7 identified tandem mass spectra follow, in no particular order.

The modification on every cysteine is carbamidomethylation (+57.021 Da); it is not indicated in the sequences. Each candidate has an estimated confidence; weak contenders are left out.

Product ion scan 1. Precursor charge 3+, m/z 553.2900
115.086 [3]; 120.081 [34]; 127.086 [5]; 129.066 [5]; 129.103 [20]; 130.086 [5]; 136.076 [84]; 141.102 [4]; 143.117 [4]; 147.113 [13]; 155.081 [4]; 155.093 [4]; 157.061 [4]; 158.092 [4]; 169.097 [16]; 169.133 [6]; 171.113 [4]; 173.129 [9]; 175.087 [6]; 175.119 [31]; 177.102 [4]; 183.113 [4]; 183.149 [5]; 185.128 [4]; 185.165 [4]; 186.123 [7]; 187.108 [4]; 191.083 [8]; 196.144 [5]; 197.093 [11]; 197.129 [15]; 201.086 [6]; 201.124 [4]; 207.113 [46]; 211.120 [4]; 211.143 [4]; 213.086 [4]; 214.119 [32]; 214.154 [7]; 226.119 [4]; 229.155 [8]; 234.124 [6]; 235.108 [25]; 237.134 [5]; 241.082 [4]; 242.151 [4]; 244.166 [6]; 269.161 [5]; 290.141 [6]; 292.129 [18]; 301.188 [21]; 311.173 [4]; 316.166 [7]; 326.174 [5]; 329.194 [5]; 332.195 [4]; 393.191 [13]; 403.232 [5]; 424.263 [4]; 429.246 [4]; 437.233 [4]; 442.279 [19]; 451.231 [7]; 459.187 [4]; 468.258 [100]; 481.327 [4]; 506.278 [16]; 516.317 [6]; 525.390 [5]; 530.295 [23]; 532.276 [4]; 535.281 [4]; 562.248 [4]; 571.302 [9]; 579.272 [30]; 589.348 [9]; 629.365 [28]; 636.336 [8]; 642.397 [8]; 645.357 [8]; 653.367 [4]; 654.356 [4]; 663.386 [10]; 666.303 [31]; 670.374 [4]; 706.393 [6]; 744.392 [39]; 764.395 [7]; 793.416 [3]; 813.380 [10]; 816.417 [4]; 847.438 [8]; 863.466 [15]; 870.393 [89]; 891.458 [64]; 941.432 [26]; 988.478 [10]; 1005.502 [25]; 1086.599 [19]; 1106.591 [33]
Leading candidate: IPVNPDQTSSIIAM(ox)R (high)
Share of listed intensity explained: 13%
Species: Streptomyces rimosus
Observed mass: 1656.848 Da
Order not fixed by the main ion series: I1-P2, V3-N4, P5-D6, S10-I11, A13-M14
Fragment ions: 158.092 y(1)-17, 175.119 y(1), 183.149 a(2), 211.143 b(2), 329.194 y(3)-64, 393.191 y(3), 424.263 b(4), 442.279 y(4)-64, 506.278 y(4), 636.336 b(6), 642.397 y(6)-64, 706.393 y(6), 764.395 b(7), 793.416 y(7), 847.438 b(8)-18, 1005.502 y(9)-17

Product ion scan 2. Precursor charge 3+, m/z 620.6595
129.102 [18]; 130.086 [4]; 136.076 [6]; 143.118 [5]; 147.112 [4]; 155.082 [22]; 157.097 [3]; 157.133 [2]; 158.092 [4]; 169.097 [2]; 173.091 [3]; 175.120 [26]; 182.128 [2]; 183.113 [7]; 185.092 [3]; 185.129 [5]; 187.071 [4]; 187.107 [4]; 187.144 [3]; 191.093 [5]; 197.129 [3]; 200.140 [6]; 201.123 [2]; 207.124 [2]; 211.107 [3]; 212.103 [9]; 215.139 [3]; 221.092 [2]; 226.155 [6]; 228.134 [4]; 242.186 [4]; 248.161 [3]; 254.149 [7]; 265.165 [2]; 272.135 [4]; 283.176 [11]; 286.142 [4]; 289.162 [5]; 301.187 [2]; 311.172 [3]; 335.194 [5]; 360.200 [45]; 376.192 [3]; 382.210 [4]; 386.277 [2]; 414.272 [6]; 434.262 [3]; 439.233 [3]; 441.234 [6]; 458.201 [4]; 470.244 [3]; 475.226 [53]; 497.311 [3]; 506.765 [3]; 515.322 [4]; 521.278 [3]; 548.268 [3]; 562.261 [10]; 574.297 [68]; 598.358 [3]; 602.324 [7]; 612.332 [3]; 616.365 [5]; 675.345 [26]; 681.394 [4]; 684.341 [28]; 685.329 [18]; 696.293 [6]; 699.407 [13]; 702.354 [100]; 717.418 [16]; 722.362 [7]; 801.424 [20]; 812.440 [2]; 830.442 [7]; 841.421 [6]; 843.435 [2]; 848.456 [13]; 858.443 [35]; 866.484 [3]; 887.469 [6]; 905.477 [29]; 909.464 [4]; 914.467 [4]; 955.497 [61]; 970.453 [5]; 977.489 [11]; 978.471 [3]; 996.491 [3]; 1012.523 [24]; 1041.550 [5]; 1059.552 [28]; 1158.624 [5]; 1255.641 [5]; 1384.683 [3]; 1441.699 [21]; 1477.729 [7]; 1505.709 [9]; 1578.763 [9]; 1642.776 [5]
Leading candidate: KATITTTMGPGVQVDANR (very high)
Share of listed intensity explained: 76%
Species: Streptomyces rimosus
Observed mass: 1858.957 Da
Order not fixed by the main ion series: K1-A2
Fragment ions: 129.102 GV-28 internal, 155.082 GP internal, 157.097 GV internal, 158.092 y(1)-17, 173.091 AT internal, 175.120 y(1), 182.128 b(2)-18, 183.113 b(2)-17, 187.071 DA internal, 187.144 TI-28 internal, 197.129 TI-18 internal, 200.140 b(2), 212.103 GPG internal, 215.139 TI internal, 228.134 VQ internal, 254.149 PGV internal, 272.135 y(2)-17, 283.176 b(3)-18, 286.142 VDA internal, 289.162 y(2), 301.187 b(3), 311.172 GPGV internal, 360.200 y(3), 382.210 PGVQ internal, 386.277 a(4), 414.272 b(4), 458.201 y(4)-17, 475.226 y(4), 497.311 b(5)-18, 506.765 y(10)^2, 515.322 b(5), 521.278 b(11)-18^2, 574.297 y(5), 598.358 b(6)-18, 616.365 b(6), 684.341 y(6)-18, 685.329 y(6)-17, 699.407 b(7)-18, 702.354 y(6), 717.418 b(7), 801.424 y(7), 830.442 b(8)-18, 841.421 y(8)-17, 843.435 b(17)^2, 848.456 b(8), 858.443 y(8), 887.469 b(9)-18, 905.477 b(9), 955.497 y(9), 1012.523 y(10), 1041.550 b(11)-18, 1059.552 b(11), 1158.624 b(12)

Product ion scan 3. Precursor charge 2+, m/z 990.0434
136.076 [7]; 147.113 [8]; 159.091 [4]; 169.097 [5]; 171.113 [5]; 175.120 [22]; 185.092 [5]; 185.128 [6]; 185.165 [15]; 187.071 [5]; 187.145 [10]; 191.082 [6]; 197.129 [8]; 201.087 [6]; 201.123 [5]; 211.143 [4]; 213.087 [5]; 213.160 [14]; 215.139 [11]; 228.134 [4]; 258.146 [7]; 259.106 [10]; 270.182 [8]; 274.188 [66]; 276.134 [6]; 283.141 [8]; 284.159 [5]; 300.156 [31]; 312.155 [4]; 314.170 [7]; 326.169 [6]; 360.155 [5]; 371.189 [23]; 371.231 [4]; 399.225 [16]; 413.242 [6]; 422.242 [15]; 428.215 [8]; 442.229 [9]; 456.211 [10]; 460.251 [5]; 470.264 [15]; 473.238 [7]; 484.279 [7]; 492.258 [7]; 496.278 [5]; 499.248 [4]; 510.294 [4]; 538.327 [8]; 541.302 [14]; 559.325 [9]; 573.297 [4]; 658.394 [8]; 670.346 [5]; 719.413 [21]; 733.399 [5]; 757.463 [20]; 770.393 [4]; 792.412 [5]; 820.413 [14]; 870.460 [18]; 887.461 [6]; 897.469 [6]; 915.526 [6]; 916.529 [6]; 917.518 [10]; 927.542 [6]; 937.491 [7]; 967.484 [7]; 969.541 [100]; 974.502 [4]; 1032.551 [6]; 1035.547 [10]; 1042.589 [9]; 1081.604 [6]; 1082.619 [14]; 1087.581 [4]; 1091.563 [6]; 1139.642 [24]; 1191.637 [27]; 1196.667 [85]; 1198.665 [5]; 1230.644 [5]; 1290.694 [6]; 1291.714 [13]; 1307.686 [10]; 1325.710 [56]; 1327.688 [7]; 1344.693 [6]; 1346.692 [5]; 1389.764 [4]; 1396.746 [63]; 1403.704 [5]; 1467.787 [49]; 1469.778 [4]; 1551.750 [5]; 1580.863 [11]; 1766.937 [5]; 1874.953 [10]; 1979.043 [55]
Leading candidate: VIGELAAEGGLPDVVVADVR (very high)
Share of listed intensity explained: 55%
Species: Streptomyces rimosus
Observed mass: 1978.072 Da
Order not fixed by the main ion series: V1-I2, P12-D13, A17-D18
Fragment ions: 171.113 IG internal, 175.120 y(1), 185.092 PD-28 internal, 185.128 LA internal, 185.165 a(2), 187.071 GE internal, 201.087 AE internal, 211.143 LP internal, 213.087 PD internal, 213.160 b(2), 228.134 GGL internal, 270.182 b(3), 274.188 y(2), 300.156 IGE internal, 312.155 PDV internal, 314.170 ELA internal, 371.231 a(4), 399.225 b(4), 413.242 IGEL internal, 460.251 y(4), 510.294 PDVVV internal, 559.325 y(5), 658.394 y(6), 757.463 y(7), 897.469 b(10), 969.541 y(9), 1082.619 y(10), 1139.642 y(11), 1196.667 y(12), 1307.686 y(13)-18, 1325.710 y(13), 1396.746 y(14), 1467.787 y(15), 1580.863 y(16), 1766.937 y(18)

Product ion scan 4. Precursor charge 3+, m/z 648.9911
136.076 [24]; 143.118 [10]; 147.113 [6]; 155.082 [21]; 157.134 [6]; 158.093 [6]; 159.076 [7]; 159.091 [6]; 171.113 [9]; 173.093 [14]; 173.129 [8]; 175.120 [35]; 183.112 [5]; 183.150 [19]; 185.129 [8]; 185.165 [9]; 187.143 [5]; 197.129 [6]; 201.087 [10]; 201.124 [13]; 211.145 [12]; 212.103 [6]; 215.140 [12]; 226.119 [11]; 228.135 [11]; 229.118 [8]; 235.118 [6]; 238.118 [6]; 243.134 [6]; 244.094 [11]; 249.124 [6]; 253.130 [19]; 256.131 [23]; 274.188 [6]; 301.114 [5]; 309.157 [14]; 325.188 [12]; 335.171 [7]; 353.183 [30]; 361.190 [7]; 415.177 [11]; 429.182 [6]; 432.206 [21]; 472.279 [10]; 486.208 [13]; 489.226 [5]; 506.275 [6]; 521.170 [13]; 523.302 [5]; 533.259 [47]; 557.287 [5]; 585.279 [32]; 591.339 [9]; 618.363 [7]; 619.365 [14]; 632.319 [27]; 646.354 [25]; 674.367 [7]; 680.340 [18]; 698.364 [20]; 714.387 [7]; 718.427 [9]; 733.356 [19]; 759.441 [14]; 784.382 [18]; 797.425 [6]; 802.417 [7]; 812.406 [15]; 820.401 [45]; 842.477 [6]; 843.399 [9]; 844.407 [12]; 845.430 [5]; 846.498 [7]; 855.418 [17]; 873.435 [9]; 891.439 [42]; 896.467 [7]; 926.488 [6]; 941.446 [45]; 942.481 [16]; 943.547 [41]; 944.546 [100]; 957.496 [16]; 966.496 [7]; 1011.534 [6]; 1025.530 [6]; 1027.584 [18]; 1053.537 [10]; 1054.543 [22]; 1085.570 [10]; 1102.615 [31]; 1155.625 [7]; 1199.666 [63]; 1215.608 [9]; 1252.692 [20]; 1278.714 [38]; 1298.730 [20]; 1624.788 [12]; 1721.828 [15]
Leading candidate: GGHAYVINELASTVTPCR (very high)
Share of listed intensity explained: 27%
Species: Streptomyces rimosus
Observed mass: 1943.951 Da
Order not fixed by the main ion series: G1-Y5, S12-T13, P16-C17
Fragment ions: 136.076 Imm-Y, 158.093 y(1)-17, 175.120 y(1), 415.177 y(3)-17, 432.206 y(3), 486.208 b(5), 533.259 y(4), 557.287 a(6), 585.279 b(6), 632.319 y(5), 698.364 b(7), 812.406 b(8), 820.401 y(7), 873.435 y(8)-18, 891.439 y(8), 941.446 b(9), 1054.543 b(10)

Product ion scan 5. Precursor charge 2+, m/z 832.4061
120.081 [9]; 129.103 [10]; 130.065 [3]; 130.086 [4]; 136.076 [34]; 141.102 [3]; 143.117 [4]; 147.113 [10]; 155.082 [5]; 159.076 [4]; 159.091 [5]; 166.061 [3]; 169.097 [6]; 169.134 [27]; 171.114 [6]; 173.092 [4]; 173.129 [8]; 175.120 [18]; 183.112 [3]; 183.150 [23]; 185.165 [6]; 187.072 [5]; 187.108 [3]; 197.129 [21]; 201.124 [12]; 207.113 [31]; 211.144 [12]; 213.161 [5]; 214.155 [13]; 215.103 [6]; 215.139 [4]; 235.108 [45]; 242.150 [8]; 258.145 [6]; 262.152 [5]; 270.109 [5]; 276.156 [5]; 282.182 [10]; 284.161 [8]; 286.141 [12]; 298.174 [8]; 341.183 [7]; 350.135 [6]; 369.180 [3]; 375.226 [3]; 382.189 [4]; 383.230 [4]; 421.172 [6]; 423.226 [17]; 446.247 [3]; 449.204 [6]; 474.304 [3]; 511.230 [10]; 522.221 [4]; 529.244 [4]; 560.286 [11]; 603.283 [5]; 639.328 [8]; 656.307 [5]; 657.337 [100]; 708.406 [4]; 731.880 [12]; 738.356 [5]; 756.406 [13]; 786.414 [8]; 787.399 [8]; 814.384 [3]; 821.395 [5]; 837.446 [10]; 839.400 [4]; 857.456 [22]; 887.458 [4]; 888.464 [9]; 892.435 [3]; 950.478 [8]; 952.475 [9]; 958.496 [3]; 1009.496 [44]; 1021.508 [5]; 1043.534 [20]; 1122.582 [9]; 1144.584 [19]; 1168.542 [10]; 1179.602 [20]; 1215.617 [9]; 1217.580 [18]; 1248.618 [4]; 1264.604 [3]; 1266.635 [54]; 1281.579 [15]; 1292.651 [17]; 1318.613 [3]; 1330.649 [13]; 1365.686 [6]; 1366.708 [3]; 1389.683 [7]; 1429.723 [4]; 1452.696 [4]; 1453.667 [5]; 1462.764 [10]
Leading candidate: YAVDATWTVPHFEK (very high)
Share of listed intensity explained: 41%
Species: Streptomyces rimosus
Observed mass: 1662.798 Da
Order not fixed by the main ion series: Y1-A2
Fragment ions: 120.081 Imm-F, 129.103 y(1)-18, 130.086 y(1)-17, 136.076 Imm-Y, 147.113 y(1), 159.091 Imm-W, 207.113 a(2), 235.108 b(2), 258.145 y(2)-18, 276.156 y(2), 286.141 AVD internal, 382.189 PHF internal, 423.226 y(3), 449.204 b(4), 511.230 PHFE internal, 560.286 y(4), 603.283 b(6)-18, 639.328 y(5)-18, 657.337 y(5), 756.406 y(6), 857.456 y(7), 1043.534 y(8), 1144.584 y(9), 1215.617 y(10), 1330.649 y(11), 1429.723 y(12)

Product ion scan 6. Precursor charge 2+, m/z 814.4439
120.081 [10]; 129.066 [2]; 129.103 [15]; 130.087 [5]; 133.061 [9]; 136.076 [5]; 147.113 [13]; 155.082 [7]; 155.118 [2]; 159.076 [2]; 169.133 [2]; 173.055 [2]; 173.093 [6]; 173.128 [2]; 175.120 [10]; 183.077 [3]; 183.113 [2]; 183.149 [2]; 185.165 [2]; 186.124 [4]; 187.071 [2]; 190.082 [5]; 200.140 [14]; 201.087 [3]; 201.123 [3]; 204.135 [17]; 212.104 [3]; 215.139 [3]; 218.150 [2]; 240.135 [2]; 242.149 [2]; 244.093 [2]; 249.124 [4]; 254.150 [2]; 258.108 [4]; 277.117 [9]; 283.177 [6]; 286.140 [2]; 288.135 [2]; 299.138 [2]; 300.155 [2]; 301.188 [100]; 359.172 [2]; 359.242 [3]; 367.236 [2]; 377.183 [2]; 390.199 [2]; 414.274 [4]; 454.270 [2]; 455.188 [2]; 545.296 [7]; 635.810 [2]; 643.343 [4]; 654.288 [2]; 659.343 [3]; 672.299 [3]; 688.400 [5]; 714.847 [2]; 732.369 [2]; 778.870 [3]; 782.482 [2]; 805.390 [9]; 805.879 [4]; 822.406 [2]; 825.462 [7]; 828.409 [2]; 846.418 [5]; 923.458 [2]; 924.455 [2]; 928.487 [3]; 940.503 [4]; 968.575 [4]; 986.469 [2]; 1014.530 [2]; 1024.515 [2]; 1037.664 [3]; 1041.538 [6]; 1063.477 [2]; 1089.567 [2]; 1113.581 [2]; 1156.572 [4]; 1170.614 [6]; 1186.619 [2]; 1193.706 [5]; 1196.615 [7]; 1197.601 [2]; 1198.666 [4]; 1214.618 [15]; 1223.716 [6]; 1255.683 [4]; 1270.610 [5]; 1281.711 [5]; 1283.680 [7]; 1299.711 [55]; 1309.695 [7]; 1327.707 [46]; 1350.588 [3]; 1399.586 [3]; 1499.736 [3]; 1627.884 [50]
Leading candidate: EAGFGEVRPGLTIPGK (very high)
Share of listed intensity explained: 64%
Species: Streptomyces rimosus
Observed mass: 1626.873 Da
Order not fixed by the main ion series: E1-A2, G5-E6, V7-R8, P9-L11
Fragment ions: 120.081 Imm-F, 129.066 AG internal, 129.103 y(1)-18, 130.087 y(1)-17, 147.113 y(1), 155.082 PG internal, 159.076 GE-28 internal, 173.093 a(2), 183.077 b(2)-18, 186.124 y(2)-18, 187.071 GE internal, 201.087 b(2), 204.135 y(2), 215.139 LT internal, 258.108 b(3), 283.177 y(3)-18, 286.140 GEV internal, 301.188 y(3), 414.274 y(4), 672.299 b(7)-18, 782.482 y(8), 828.409 b(8)-18, 846.418 b(8), 1037.664 y(10), 1113.581 b(11), 1186.619 a(12), 1196.615 b(12)-18, 1197.601 b(12)-17, 1214.618 b(12), 1223.716 y(12), 1299.711 a(13), 1309.695 b(13)-18, 1327.707 b(13), 1627.884 p

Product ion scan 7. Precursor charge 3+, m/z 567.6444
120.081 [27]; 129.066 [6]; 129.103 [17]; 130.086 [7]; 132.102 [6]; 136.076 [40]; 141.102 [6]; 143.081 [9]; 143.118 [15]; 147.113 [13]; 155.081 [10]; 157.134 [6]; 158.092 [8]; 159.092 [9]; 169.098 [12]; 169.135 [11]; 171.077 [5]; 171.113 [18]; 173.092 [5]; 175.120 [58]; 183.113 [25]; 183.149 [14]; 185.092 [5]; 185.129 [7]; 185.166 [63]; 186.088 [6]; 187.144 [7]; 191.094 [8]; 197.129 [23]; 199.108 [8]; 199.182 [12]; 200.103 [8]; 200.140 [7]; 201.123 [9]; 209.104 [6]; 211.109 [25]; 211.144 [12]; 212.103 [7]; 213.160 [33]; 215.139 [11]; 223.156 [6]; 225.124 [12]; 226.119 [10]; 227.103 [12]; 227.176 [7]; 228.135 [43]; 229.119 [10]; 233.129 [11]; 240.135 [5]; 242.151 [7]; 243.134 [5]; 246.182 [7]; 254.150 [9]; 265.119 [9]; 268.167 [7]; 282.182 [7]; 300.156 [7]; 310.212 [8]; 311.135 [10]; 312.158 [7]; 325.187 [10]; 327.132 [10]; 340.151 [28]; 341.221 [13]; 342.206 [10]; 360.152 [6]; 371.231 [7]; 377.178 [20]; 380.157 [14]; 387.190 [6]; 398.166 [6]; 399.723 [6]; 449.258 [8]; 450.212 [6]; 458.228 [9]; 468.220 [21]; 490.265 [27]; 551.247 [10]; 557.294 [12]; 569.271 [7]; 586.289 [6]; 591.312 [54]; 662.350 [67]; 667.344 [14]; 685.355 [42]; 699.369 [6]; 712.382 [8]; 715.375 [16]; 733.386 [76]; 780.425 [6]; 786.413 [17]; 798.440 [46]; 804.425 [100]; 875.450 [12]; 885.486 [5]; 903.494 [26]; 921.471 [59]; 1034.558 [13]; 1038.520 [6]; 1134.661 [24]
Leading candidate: VQIADSALVAAATLSDR (very high)
Share of listed intensity explained: 58%
Species: Streptomyces rimosus
Observed mass: 1699.911 Da
Order not fixed by the main ion series: V1-Q2, A4-A7, S15-D16
Fragment ions: 143.081 AA internal, 143.118 VA-28 internal, 155.081 AT-18 internal, 157.134 IA-28 internal, 158.092 y(1)-17, 171.113 VA internal, 173.092 AT internal, 175.120 y(1), 183.113 LS-18 internal, 185.129 IA internal, 185.166 LV-28 internal, 187.144 TL-28 internal, 197.129 TL-18 internal, 200.140 a(2), 201.123 LS internal, 211.109 b(2)-17, 213.160 LV internal, 215.139 TL internal, 228.135 b(2), 242.151 QI internal, 300.156 IAD internal, 341.221 b(3), 360.152 y(3)-17, 371.231 SALV internal, 377.178 y(3), 387.190 IADS internal, 490.265 y(4), 591.312 y(5), 662.350 y(6), 667.344 b(7)-18, 685.355 b(7), 715.375 y(7)-18, 733.386 y(7), 780.425 b(8)-18, 786.413 y(8)-18, 798.440 b(8), 804.425 y(8), 885.486 y(9)-18, 903.494 y(9)

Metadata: Organism: Streptomyces rimosus subsp. rimosus. The proteins underwent trypsin digestion. Spectrometer: Q Exactive HF. Fragment m/z values are singly charged equivalents where a charge could be assigned, and as recorded otherwise.